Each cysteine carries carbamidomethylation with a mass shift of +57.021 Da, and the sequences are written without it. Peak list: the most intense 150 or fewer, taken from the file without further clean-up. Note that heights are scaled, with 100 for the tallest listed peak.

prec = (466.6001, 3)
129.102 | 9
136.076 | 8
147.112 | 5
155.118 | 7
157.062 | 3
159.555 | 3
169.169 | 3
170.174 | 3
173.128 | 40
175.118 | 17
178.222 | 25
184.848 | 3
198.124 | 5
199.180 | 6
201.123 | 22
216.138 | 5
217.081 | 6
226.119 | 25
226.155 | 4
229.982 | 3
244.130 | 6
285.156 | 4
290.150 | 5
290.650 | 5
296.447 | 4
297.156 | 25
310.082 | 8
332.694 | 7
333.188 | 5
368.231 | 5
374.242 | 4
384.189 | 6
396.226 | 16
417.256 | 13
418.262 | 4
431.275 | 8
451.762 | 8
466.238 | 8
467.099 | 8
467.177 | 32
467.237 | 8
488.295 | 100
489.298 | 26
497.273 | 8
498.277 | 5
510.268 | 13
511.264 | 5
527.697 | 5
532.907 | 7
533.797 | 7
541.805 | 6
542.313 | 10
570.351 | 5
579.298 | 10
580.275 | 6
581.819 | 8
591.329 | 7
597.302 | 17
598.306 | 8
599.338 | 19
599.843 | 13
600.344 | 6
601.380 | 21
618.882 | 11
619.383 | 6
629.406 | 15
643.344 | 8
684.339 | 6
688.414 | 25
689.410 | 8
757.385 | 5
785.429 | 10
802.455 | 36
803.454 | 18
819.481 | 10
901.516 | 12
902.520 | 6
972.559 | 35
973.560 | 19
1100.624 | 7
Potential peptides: {"LSPQAVNSIAK[GG]R": "99%"}
Modifications: a diglycine remnant of ubiquitin on K11; Theoretical neutral mass: 1396.7787 Da; Error: -0.1 ppm; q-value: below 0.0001; Protein match: Sorcin (SRI, P30626); Taxon: Homo sapiens; Observed mass: 1396.778 Da
Peak labels: a2 (173.128), y1 (175.118), internal PQ-CO (198.124), b2 (201.123), internal PQ (226.119), internal AVN (285.156), internal PQA (297.156), internal SPQA (384.189), internal PQAV (396.226), y2 (417.256), y2 M+1 (418.262), y3 (488.295), y3 M+1 (489.298), b5 (497.273), b5 M+1 (498.277), internal PQAVN (510.268), y9-H2O 2+ (541.805), internal PQAVNS (597.302), internal PQAVNS M+1 (598.306), y10 2+ (599.338), y10 2+ M+1 (599.843), y10 2+ M+2 (600.344), y4 (601.380), y5 (688.414), y6-NH3 (785.429), y6 (802.455), y6 M+1 (803.454), y7 (901.516), y7 M+1 (902.520), y8 (972.559), y8 M+1 (973.560), y9 (1100.624)

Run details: Taxonomy: Homo sapiens. Experimental condition: strain: HEK293T; material: cells; genotype: mysterin wild type overexpression; extract: K-ε-GG ubiquitin remnant peptide enrichment. The protease here was trypsin. Spectra were recorded on Orbitrap Fusion Lumos using HCD fragmentation.